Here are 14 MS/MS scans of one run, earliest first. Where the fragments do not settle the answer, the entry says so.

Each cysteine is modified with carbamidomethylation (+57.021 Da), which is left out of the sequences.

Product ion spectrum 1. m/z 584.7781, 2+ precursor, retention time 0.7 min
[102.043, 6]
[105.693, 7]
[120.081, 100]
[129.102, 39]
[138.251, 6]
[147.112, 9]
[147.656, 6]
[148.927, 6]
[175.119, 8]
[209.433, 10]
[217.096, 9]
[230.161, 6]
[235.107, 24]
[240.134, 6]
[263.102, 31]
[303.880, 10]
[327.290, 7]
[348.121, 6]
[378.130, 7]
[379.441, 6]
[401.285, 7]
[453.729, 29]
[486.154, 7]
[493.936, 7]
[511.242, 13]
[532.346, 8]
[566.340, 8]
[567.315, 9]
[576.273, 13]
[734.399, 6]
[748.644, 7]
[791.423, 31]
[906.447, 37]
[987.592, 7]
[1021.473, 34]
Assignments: 120.081 = imm. F, 129.102 = y1-H2O, 147.112 = y1, 235.107 = a2, 263.102 = b2, 378.130 = b3, 453.729 = y8 2+, 511.242 = y9 2+, 532.346 = y4, 734.399 = y6, 791.423 = y7, 906.447 = y8, 1021.473 = y9
Top candidate: FN[Deamidated]DGSDEKKK
Assignment confidence: 0.99
Could also be: none
Order not fixed by the main ion series: S5-D6, E7-K9

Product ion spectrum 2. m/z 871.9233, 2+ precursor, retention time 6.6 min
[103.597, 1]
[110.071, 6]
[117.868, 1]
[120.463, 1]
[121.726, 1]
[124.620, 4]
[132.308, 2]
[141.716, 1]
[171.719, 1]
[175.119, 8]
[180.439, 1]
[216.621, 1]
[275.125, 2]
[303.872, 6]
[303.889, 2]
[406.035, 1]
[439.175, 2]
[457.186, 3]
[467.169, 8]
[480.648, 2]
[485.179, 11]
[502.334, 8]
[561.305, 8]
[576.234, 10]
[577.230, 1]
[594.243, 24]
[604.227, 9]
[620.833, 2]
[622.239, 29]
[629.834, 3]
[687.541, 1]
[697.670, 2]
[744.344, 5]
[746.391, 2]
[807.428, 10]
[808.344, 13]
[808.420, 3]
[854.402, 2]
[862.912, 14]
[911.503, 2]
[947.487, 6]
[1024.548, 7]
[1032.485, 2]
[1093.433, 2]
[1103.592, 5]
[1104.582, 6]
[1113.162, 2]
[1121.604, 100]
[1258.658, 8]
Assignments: 110.071 = imm. H, 175.119 = y1, 275.125 = int(HH), 457.186 = a4, 467.169 = b4-H2O, 485.179 = b4, 561.305 = y10 2+, 594.243 = a5, 604.227 = b5-H2O, 620.833 = y11-H2O 2+, 622.239 = b5, 629.834 = y11 2+, 862.912 = p-H2O 2+, 911.503 = y8, 1024.548 = y9, 1103.592 = y10-H2O, 1104.582 = y10-NH3, 1121.604 = y10, 1258.658 = y11
Top candidate: EMSHHPP[Oxidation]GHTVVKDR
Assignment confidence: 0.40
Could also be: none

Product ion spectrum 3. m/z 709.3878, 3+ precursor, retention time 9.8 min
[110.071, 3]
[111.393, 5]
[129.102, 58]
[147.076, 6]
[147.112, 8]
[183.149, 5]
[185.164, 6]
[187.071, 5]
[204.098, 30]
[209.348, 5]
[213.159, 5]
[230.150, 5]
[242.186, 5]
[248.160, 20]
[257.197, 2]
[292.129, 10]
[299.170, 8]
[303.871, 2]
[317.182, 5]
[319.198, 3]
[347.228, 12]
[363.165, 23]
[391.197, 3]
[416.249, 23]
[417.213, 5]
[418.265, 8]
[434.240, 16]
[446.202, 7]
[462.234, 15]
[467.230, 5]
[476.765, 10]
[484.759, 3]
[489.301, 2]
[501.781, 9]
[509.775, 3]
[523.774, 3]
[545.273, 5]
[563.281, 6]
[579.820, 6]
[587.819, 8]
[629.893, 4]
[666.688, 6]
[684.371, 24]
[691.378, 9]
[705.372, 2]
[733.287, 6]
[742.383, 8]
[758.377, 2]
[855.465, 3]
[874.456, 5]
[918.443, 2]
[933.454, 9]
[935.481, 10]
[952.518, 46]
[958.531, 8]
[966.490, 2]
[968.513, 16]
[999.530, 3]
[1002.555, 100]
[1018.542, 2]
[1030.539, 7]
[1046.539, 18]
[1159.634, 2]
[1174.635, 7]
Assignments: 110.071 = imm. H, 129.102 = b2 2+, 147.112 = y1, 230.150 = y2-H2O, 248.160 = y2, 257.197 = b2, 319.198 = y3, 467.230 = b8 2+, 476.765 = y9 2+, 523.774 = b9 2+, 587.819 = b10 2+, 666.688 = y18 3+, 684.371 = b12-NH3 2+, 742.383 = y7, 855.465 = y8, 933.454 = b8, 935.481 = y17 2+, 952.518 = y9, 999.530 = y18 2+, 1018.542 = a9, 1046.539 = b9, 1174.635 = b10
Top candidate: KKGHH[Oxidation]EAEIKPLAQSHATK
Assignment confidence: 0.25
Could also be: KKGH[Oxidation]HEAEIKPLAQSHATK [0.25]; KKGH[Oxidation]HEAELKPLAQSHATK [0.20]

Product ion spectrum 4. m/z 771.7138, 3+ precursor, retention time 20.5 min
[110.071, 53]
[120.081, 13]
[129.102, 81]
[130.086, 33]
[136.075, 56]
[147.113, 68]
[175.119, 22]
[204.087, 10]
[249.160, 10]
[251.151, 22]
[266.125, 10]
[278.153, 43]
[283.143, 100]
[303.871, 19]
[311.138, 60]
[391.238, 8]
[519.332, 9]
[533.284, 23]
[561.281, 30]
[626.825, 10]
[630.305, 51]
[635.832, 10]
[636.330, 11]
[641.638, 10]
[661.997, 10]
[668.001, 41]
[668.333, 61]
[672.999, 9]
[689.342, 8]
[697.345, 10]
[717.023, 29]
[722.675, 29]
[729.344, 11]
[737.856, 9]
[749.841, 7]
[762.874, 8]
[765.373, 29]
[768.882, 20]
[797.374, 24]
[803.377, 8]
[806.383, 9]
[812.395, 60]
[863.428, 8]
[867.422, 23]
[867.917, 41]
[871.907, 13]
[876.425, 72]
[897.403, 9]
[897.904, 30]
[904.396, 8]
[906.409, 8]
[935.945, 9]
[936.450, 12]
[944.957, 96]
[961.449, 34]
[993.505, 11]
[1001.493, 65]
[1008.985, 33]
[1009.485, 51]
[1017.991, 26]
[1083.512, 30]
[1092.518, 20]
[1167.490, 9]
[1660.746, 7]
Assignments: 110.071 = imm. H, 120.081 = imm. F, 129.102 = y1-H2O, 130.086 = y1-NH3, 136.075 = imm. Y, 147.113 = y1, 251.151 = int(LH), 266.125 = int(HQ), 278.153 = y2, 283.143 = a2, 311.138 = b2, 391.238 = y3, 519.332 = y4, 533.284 = a4, 561.281 = b4, 626.825 = y10-H2O 2+, 630.305 = y15 3+, 635.832 = y10 2+, 636.330 = y10 2+ isotope, 668.001 = y16 3+, 668.333 = y16 3+ isotope, 689.342 = b5, 717.023 = y17 3+, 765.373 = p-H2O 3+, 768.882 = y12 2+, 812.395 = y13 2+, 867.422 = y14-H2O 2+, 867.917 = y14-NH3 2+, 876.425 = y14 2+, 897.403 = b14 2+, 897.904 = b14 2+ isotope, 935.945 = y15-H2O 2+, 936.450 = y15-NH3 2+, 944.957 = y15 2+, 961.449 = b15 2+, 1001.493 = y16 2+, 1008.985 = b16-H2O 2+, 1009.485 = b16-NH3 2+, 1017.991 = b16 2+, 1083.512 = b17 2+
Top candidate: YFLHQSHEEREHAEKLMK with an M+1 precursor
Assignment confidence: 0.99
Could also be: none
Order not fixed by the main ion series: H7-E8, E9-E14

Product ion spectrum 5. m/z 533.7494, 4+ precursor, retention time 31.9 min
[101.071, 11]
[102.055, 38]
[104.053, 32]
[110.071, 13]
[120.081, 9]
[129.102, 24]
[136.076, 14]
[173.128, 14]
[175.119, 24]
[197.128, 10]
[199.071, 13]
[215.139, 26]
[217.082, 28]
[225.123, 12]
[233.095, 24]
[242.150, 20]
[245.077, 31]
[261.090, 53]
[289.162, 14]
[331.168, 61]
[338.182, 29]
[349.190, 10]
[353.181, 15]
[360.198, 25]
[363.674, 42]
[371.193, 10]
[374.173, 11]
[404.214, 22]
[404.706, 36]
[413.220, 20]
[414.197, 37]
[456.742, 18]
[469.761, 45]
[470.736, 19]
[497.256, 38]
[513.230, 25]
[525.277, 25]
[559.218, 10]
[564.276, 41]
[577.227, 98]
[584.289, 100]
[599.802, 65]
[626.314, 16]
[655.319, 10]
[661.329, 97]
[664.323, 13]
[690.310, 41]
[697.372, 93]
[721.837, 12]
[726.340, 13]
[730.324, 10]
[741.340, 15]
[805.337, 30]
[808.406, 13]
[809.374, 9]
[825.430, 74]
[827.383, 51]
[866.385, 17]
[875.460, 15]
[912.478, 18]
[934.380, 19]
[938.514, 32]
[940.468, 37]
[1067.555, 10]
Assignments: 101.071 = imm. Q, 102.055 = imm. E, 104.053 = imm. M, 110.071 = imm. H, 175.119 = y1, 217.082 = int(N[Deamidated]E-CO), 233.095 = int(EM-CO), 242.150 = int(IQ), 245.077 = int(N[Deamidated]E), 261.090 = int(EM), 289.162 = y2, 338.182 = int(LSH), 349.190 = y6 2+, 353.181 = int(EIQ-H2O), 360.198 = y3, 371.193 = int(EIQ), 374.173 = int(MEI), 404.214 = y7-H2O 2+, 404.706 = y7-NH3 2+, 413.220 = y7 2+, 469.761 = y8 2+, 497.256 = y4, 513.230 = b5-CH4SO, 525.277 = y9-H2O 2+, 559.218 = b5-H2O, 577.227 = b5, 584.289 = y5, 599.802 = y10 2+, 626.314 = b6-CH4SO, 655.319 = y11-H2O 2+, 664.323 = y11 2+, 690.310 = b6, 697.372 = y6, 721.837 = y12 2+, 741.340 = b7-CH4SO, 805.337 = b7, 808.406 = y7-NH3, 825.430 = y7, 827.383 = y14-NH3 2+, 934.380 = b8, 938.514 = y8, 1067.555 = y9
Top candidate: KM[Oxidation]EGDLN[Deamidated]EMEIQLSHANR
Assignment confidence: 0.99
Could also be: none
Order not fixed by the main ion series: K1-D5

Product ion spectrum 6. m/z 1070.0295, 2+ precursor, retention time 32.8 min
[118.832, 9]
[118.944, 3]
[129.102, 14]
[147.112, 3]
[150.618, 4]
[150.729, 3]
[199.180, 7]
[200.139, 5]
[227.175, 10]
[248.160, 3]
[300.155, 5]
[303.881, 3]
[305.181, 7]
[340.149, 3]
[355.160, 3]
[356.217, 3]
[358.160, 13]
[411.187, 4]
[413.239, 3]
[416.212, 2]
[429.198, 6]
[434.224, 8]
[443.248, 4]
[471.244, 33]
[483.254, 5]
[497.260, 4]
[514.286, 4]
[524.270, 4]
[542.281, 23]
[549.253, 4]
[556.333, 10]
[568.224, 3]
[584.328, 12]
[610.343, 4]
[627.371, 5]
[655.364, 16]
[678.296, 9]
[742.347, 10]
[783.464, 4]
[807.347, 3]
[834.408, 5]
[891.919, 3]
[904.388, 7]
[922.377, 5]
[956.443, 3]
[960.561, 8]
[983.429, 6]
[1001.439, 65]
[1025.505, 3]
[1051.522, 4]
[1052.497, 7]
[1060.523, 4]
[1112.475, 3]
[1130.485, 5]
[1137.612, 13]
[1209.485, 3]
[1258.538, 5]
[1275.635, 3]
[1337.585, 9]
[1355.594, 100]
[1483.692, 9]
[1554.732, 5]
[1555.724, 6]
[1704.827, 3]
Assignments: 129.102 = y1-H2O, 147.112 = y1, 199.180 = a2, 200.139 = int(AK), 227.175 = b2, 248.160 = y2, 300.155 = int(DLA), 305.181 = y3, 340.149 = int(IED-H2O), 355.160 = int(PGAE), 356.217 = b3, 358.160 = int(IED), 416.212 = y4-H2O, 429.198 = int(EDLA), 434.224 = y4, 443.248 = a4, 471.244 = b4, 549.253 = y5, 556.333 = a5, 568.224 = int(PPEED), 584.328 = b5, 627.371 = a6, 655.364 = b6, 678.296 = y6, 742.347 = y14 2+, 783.464 = b7, 834.408 = y16 2+, 891.919 = y17 2+, 904.388 = y8, 956.443 = y18 2+, 983.429 = y9-H2O, 1001.439 = y9, 1060.523 = p-H2O 2+, 1112.475 = y10-H2O, 1130.485 = y10, 1137.612 = b11, 1258.538 = y12, 1337.585 = y13-H2O, 1355.594 = y13, 1483.692 = y14, 1554.732 = y15, 1555.724 = y15 isotope, 1704.827 = b16
Top candidate: LIEDLAKPGAEPPEEDEGTK with an M+1 precursor
Assignment confidence: 0.99
Could also be: none
Order not fixed by the main ion series: G9-A10, P13-E14

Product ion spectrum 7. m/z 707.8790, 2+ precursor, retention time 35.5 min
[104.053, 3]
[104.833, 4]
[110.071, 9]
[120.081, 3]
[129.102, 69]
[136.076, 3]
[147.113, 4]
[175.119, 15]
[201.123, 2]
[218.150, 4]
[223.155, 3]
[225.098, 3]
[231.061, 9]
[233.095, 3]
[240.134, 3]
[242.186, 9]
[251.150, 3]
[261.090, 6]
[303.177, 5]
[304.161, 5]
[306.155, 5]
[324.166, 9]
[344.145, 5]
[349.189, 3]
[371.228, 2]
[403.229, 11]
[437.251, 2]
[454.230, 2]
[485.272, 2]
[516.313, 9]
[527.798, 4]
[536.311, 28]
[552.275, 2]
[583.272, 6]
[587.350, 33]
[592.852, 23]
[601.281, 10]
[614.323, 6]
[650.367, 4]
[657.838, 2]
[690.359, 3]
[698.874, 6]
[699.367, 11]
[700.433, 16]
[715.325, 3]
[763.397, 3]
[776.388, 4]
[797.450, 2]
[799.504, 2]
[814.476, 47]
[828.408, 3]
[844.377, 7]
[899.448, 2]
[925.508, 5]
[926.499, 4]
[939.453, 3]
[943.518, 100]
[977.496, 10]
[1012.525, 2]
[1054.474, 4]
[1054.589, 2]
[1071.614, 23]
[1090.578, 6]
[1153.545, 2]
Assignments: 175.119 = y1, 231.061 = b2, 242.186 = int(LK), 304.161 = y2, 344.145 = b3, 371.228 = int(LKE), 403.229 = y3, 454.230 = b4-H2O, 485.272 = int(LKEN), 516.313 = y4, 527.798 = y9-NH3 2+, 536.311 = y9 2+, 583.272 = b5-H2O, 587.350 = y5, 592.852 = y10 2+, 601.281 = b5, 650.367 = y11 2+, 698.874 = p-H2O 2+, 699.367 = p-NH3 2+, 700.433 = y6, 715.325 = b6, 797.450 = y7-NH3, 814.476 = y7, 828.408 = b7, 899.448 = b8, 925.508 = y8-H2O, 926.499 = y8-NH3, 943.518 = y8, 1012.525 = b9, 1054.589 = y9-NH3, 1071.614 = y9
Top candidate: DDLKENIAIVER
Assignment confidence: 0.99
Could also be: none
Order not fixed by the main ion series: none

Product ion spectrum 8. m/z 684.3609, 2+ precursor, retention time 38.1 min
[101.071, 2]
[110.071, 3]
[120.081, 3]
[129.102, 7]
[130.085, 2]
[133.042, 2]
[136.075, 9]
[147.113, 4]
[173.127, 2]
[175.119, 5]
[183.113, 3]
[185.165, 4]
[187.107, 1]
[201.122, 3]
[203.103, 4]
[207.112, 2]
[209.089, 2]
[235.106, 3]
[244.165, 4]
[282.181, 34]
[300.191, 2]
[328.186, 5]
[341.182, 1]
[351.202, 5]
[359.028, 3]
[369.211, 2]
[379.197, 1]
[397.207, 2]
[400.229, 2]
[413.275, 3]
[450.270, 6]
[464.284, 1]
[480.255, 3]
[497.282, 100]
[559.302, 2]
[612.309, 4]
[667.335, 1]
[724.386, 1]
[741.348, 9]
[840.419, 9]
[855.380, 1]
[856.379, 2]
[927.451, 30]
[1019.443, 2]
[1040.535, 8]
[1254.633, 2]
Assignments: 101.071 = imm. Q, 173.127 = a2, 175.119 = y1, 183.113 = b2-H2O, 187.107 = int(SV), 201.122 = b2, 282.181 = b3-H2O, 300.191 = b3, 328.186 = int(VIS[Formyl]), 400.229 = y3, 413.275 = b4, 480.255 = y4-NH3, 497.282 = y4, 612.309 = y5, 741.348 = y6, 840.419 = y7, 1254.633 = y11
Top candidate: LSVIS[Formyl]VEDPPQR
Assignment confidence: 0.25
Could also be: LS[Formyl]VISVEDPPQR [0.10]

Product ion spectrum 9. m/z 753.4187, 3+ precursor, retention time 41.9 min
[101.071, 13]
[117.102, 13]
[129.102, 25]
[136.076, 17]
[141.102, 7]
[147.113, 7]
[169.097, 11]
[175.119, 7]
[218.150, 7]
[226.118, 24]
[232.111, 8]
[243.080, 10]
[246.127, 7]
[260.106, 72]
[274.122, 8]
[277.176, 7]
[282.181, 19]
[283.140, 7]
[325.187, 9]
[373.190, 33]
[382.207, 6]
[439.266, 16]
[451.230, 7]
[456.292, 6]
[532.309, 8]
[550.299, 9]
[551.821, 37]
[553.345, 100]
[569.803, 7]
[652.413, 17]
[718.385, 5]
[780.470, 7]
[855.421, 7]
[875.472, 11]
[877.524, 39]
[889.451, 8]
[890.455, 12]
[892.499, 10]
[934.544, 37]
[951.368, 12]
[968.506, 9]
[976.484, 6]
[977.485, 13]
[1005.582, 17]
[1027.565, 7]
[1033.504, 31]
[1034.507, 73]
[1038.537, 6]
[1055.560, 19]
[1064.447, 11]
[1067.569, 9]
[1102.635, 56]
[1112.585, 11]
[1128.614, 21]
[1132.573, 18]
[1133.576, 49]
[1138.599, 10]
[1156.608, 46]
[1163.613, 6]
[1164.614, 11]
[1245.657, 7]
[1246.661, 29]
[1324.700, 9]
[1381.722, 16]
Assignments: 101.071 = a1, 136.076 = imm. Y, 141.102 = int(PA-CO), 169.097 = int(PA), 175.119 = y1, 226.118 = int(PQ), 277.176 = y5 2+, 282.181 = int(PLA), 283.140 = int(GPQ), 325.187 = b3-H2O, 382.207 = int(GPQV), 439.266 = y8 2+, 451.230 = int(PAGPQ), 456.292 = y4, 550.299 = int(PAGPQV), 551.821 = y11 2+, 553.345 = y5, 569.803 = b11-H2O 2+, 652.413 = y6, 780.470 = y7, 875.472 = b9-NH3, 877.524 = y8, 892.499 = b9, 934.544 = y9, 1005.582 = y10, 1027.565 = a10, 1038.537 = b10-NH3, 1055.560 = b10, 1102.635 = y11, 1128.614 = a11, 1138.599 = b11-H2O, 1156.608 = b11, 1324.700 = b13, 1381.722 = b14
Top candidate: QTLPR[Methyl]GGPAYTPAGPQVPPLAR
Assignment confidence: 0.75
Could also be: none

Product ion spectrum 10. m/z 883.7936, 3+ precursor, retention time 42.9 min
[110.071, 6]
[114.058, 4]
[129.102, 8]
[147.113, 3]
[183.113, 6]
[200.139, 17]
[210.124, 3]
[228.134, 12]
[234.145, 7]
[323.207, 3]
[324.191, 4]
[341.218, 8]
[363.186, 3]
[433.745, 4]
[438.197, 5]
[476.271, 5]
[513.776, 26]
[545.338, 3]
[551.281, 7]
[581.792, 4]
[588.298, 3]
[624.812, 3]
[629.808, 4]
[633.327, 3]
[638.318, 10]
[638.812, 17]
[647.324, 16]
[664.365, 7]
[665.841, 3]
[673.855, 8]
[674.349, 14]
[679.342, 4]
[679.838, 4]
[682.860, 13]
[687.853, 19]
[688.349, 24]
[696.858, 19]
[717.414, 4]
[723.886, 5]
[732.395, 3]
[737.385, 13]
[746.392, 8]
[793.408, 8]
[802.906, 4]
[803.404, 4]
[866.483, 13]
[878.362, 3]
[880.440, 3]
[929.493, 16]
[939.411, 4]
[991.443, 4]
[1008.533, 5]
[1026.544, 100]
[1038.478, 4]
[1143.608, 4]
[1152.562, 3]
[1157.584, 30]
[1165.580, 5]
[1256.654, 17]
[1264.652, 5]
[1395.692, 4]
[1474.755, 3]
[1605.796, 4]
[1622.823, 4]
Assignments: 110.071 = imm. H, 129.102 = y1-H2O, 147.113 = y1, 200.139 = a2, 210.124 = b2-H2O, 228.134 = b2, 234.145 = y2, 323.207 = b3-H2O, 324.191 = b3-NH3, 341.218 = b3, 363.186 = y3, 438.197 = int(PPDQ), 476.271 = y4, 513.776 = y9 2+, 551.281 = int(PPDQI), 581.792 = b10-NH3 2+, 638.318 = b11-H2O 2+, 638.812 = b11-NH3 2+, 647.324 = b11 2+, 664.365 = int(PPDQII), 687.853 = b12-H2O 2+, 688.349 = b12-NH3 2+, 696.858 = b12 2+, 717.414 = y6, 737.385 = b13-H2O 2+, 746.392 = b13 2+, 802.906 = b14-H2O 2+, 803.404 = b14-NH3 2+, 929.493 = y8, 1008.533 = y9-H2O, 1026.544 = y9, 1157.584 = y10, 1256.654 = y11, 1474.755 = b13-NH3, 1605.796 = b14-NH3, 1622.823 = b14
Top candidate: QVLLKEEHSDNVVMPPDQIIESK with an M+1 precursor
Assignment confidence: 0.99
Could also be: none
Order not fixed by the main ion series: Q1-V2, L4-N11, P16-D17, Q18-I19

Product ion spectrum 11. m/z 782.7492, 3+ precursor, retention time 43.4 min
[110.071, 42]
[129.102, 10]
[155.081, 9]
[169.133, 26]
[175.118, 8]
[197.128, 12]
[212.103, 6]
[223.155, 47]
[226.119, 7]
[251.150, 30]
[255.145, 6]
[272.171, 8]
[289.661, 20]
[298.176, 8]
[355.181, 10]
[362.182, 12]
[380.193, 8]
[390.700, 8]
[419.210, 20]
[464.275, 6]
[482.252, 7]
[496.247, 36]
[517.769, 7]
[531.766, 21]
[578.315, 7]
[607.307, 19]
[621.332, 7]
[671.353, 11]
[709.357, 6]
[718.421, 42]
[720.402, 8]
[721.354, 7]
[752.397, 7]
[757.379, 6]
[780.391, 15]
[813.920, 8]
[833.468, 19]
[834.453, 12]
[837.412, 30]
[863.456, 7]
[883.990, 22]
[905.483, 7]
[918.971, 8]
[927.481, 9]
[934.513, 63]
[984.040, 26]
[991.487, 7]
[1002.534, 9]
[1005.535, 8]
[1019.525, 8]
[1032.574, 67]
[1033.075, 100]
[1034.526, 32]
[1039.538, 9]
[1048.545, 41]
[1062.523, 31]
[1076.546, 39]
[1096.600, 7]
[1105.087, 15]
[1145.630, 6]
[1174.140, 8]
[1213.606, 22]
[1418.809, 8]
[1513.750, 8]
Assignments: 110.071 = imm. H, 175.118 = y1, 223.155 = a2, 251.150 = b2, 362.182 = b3-H2O, 380.193 = b3, 607.307 = y10 2+, 621.332 = b5, 671.353 = y11 2+, 720.402 = b6, 757.379 = y13 2+, 813.920 = y14 2+, 834.453 = y6, 863.456 = y15 2+, 905.483 = y7, 918.971 = y16-NH3 2+, 927.481 = y16 2+, 1005.535 = b9, 1019.525 = y8, 1039.538 = y18-H2O 2+, 1048.545 = y18 2+, 1076.546 = y9, 1105.087 = y19 2+, 1213.606 = y10, 1513.750 = y13
Top candidate: HIEIQVLGDKHGNALW[Trp->Kynurenin]LNER
Assignment confidence: 0.85
Could also be: none
Order not fixed by the main ion series: G8-D9, L15-E19

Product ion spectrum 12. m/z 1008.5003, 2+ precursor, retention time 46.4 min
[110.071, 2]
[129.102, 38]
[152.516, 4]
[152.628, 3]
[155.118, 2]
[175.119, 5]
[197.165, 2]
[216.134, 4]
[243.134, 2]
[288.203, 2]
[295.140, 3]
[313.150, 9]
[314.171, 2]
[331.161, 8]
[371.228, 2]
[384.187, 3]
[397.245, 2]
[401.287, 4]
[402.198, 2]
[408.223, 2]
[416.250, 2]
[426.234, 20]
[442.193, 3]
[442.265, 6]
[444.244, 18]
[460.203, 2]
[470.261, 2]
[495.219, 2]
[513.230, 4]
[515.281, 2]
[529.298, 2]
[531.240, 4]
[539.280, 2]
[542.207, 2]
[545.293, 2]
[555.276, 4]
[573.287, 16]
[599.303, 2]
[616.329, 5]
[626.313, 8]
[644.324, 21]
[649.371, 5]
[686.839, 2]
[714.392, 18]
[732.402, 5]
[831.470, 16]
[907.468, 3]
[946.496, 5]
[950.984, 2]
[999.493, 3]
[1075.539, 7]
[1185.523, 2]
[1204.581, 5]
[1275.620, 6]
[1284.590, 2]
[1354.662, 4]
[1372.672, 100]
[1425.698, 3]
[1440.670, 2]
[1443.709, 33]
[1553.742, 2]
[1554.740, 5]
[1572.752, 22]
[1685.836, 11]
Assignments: 175.119 = y1, 216.134 = int(SK), 243.134 = int(LE), 288.203 = y2, 313.150 = b3-H2O, 314.171 = int(LEA), 331.161 = b3, 371.228 = int(KLE), 401.287 = y3, 416.250 = a4, 426.234 = b4-H2O, 442.265 = int(KLEA), 444.244 = b4, 542.207 = int(PAEED), 545.293 = a5, 555.276 = b5-H2O, 573.287 = b5, 616.329 = a6, 626.313 = b6-H2O, 644.324 = b6, 686.839 = y11 2+, 714.392 = y5-H2O, 732.402 = y5, 831.470 = y6, 907.468 = y15 2+, 946.496 = y7, 950.984 = y16 2+, 999.493 = p-H2O 2+, 1075.539 = y8, 1185.523 = b11, 1204.581 = y9, 1275.620 = y10, 1284.590 = b12, 1354.662 = y11-H2O, 1372.672 = y11, 1425.698 = y12-H2O, 1443.709 = y12, 1554.740 = y13-H2O, 1572.752 = y13, 1685.836 = y14
Top candidate: DSKLEAPAEEDVW[Oxidation]EILR
Assignment confidence: 0.70
Could also be: none

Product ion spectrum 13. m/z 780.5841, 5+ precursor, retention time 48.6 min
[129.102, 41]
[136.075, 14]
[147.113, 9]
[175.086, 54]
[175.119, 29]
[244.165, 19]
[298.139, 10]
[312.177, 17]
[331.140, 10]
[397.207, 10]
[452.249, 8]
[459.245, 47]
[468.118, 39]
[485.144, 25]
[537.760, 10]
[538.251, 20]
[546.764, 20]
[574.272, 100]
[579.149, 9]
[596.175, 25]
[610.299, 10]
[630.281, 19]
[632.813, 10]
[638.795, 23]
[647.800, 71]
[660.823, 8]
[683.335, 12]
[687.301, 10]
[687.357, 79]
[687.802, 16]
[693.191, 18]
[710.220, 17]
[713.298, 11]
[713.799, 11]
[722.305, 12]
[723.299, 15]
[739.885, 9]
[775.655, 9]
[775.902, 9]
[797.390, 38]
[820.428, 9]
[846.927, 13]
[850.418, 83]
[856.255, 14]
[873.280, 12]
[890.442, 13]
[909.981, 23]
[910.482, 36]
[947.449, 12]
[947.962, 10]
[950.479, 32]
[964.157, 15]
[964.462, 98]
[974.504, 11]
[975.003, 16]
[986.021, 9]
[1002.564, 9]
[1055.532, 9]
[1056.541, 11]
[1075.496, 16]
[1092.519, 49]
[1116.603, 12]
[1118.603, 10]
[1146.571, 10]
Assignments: 129.102 = y1-H2O, 147.113 = y1, 397.207 = b4, 452.249 = b9 2+, 632.813 = y11 2+, 683.335 = y12 2+, 797.390 = y14 2+, 846.927 = y15 2+, 890.442 = y16 2+, 950.479 = y9, 1002.564 = b10, 1092.519 = y30 3+, 1116.603 = b11
Top candidate: DPIAKPSPPVNPEAIDTTCNSVDLTWQPPRHDGGSK with an M+2 precursor
Assignment confidence: 0.90
Could also be: none
Order not fixed by the main ion series: D1-A4, K5-P6, S7-P9, P12-N20, D23-L24, W26-Q27, P28-S35

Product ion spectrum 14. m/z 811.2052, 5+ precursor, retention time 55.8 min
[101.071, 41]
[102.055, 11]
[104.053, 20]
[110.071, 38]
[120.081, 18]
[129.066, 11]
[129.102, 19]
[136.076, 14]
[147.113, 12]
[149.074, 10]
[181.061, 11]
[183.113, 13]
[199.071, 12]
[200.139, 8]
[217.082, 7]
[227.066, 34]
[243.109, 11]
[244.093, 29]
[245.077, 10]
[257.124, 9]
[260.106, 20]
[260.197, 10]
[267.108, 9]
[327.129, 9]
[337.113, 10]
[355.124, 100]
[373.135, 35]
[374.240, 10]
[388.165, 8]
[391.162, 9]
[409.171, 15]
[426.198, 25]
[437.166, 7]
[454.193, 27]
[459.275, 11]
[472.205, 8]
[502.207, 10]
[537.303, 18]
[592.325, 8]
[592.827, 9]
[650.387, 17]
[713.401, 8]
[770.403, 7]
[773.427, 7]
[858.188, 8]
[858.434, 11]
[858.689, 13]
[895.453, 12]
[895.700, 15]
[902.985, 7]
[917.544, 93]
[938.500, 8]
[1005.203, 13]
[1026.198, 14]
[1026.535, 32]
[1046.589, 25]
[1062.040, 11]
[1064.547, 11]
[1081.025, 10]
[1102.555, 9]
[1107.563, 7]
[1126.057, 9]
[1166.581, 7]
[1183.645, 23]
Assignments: 101.071 = imm. Q, 102.055 = a1, 104.053 = imm. M, 110.071 = imm. H, 120.081 = imm. F, 129.102 = y1-H2O, 136.076 = imm. Y, 147.113 = y1, 217.082 = a2, 227.066 = b2-H2O, 243.109 = int(QN), 244.093 = int(DQ), 245.077 = b2, 257.124 = int(QQ), 260.106 = int(MQ), 260.197 = y2, 267.108 = int(HE), 355.124 = b3-H2O, 373.135 = b3, 374.240 = y3, 388.165 = int(MQQ), 454.193 = b4-H2O, 459.275 = y8 2+, 472.205 = b4, 502.207 = int(MQQN), 537.303 = y4, 592.325 = y10 2+, 592.827 = y10 2+ isotope, 650.387 = y5, 713.401 = y12-H2O 2+, 902.985 = y15 2+, 917.544 = y8, 938.500 = y16 2+, 1026.198 = y26 3+, 1026.535 = y26 3+ isotope, 1046.589 = y9, 1126.057 = y19 2+, 1183.645 = y10
Top candidate: EDQVMQQNPPKFDKIEDMAM[Oxidation]LTFLHEPAVLYNLK with an M+3 precursor
Assignment confidence: 0.85
Could also be: none
Order not fixed by the main ion series: E1-D2, M5-N8, P9-I15, E16-M18, M20-L24, P27-V29

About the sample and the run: Sample source (organism): Homo sapiens. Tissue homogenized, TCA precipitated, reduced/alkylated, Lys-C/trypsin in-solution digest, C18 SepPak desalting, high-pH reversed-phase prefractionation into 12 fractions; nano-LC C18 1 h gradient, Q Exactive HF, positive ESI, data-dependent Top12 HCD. Recorded for this sample: material: right atrium biopsy; clinical group: mitral valve regurgitation; fraction: 4. Proteins were cut into peptides with trypsin. Spectra were acquired by HCD fragmentation.